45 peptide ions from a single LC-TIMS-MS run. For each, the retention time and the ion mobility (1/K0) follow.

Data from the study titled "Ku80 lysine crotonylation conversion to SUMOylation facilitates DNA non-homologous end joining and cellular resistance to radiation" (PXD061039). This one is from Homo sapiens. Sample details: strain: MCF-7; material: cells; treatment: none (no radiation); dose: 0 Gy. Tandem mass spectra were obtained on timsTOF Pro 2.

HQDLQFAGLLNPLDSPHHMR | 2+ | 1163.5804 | 46.7 min | 1.352
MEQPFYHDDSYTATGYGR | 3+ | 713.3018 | 29.5 min | 0.883
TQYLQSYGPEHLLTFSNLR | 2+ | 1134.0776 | 60.5 min | 1.269
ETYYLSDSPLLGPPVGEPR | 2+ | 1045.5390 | 62.7 min | 1.227
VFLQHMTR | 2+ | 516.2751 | 10.9 min | 0.871
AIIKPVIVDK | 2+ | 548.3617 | 20.5 min | 0.940
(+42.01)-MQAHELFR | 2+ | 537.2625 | 31.2 min | 0.898
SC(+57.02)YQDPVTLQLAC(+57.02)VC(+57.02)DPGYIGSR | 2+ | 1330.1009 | 63.7 min | 1.315
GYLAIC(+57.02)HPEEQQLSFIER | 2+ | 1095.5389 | 50.0 min | 1.248
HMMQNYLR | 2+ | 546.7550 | 10.4 min | 0.909
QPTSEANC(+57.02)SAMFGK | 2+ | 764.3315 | 14.7 min | 1.038
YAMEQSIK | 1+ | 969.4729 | 10.5 min | 1.157
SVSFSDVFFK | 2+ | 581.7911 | 59.0 min | 0.891
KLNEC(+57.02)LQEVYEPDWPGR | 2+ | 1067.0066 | 44.4 min | 1.198
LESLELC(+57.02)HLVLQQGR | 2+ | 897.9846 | 50.6 min | 1.159
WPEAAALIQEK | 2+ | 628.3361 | 44.0 min | 0.954
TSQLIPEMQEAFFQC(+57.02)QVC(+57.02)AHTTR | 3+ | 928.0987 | 62.5 min | 1.012
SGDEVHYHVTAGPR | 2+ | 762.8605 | 6.7 min | 1.035
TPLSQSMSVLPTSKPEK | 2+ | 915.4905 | 31.5 min | 1.192
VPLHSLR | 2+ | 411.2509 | 17.5 min | 0.827
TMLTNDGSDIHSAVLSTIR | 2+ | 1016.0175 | 44.9 min | 1.204
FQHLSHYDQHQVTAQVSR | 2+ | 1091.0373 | 10.3 min | 1.202
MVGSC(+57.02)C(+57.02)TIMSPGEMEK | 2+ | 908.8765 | 31.7 min | 1.113
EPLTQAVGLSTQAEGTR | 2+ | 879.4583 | 34.7 min | 1.106
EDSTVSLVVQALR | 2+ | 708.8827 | 60.9 min | 1.005
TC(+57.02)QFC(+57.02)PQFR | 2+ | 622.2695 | 23.1 min | 0.929
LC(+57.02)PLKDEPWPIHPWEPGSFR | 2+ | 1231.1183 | 61.5 min | 1.312
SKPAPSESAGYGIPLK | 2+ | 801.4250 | 20.6 min | 1.069
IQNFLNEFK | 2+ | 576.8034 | 46.6 min | 0.921
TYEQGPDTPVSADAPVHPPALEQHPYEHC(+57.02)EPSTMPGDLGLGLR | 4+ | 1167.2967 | 54.5 min | 0.987
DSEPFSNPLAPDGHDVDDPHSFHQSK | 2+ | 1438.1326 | 33.5 min | 1.331
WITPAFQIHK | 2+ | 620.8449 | 38.2 min | 0.935
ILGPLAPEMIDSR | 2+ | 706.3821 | 53.3 min | 0.995
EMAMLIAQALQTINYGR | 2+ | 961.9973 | 83.9 min | 1.178
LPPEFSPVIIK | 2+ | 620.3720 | 53.7 min | 0.941
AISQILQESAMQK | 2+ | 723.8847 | 35.7 min | 1.028
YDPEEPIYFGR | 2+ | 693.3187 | 41.9 min | 0.963
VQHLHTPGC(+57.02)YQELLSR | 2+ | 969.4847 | 25.5 min | 1.162
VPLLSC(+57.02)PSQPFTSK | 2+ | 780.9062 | 43.3 min | 1.061
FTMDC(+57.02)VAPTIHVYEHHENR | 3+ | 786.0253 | 29.9 min | 0.976
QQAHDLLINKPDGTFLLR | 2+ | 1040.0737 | 43.9 min | 1.214
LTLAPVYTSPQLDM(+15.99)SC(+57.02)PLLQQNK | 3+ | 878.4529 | 64.9 min | 0.985
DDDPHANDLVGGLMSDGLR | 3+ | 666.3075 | 56.3 min | 0.891
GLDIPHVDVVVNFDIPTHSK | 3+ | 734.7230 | 65.5 min | 0.988
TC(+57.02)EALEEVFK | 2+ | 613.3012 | 39.7 min | 0.941